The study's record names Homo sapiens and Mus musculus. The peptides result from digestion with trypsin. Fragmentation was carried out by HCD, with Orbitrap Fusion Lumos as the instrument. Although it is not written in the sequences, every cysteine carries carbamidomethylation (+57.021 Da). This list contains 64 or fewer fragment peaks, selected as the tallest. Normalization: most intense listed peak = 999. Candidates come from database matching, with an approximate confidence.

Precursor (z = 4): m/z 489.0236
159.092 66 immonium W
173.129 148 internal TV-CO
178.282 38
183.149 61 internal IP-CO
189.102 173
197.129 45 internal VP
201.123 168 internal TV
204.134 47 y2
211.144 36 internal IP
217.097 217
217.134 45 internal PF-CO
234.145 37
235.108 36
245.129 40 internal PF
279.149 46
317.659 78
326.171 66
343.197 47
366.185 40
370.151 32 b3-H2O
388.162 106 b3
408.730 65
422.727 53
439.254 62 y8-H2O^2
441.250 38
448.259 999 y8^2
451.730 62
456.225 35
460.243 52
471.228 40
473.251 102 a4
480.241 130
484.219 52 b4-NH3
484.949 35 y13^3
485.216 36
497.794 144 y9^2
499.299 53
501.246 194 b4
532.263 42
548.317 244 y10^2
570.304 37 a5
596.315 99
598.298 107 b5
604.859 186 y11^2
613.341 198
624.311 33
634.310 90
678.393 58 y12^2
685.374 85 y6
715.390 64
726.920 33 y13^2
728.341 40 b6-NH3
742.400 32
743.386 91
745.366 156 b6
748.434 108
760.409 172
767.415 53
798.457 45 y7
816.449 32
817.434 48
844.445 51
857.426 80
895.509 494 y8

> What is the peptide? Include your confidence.
WSNIPFITVPLSRTHGK, 99%

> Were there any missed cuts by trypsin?
Missed cleavage count: 1; located after R13.

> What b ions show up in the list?
b3, b4, b5 and b6.

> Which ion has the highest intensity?
Identity of m/z 448.259: y8^2 - the last 8 residues (PLSRTHGK), charge 2+.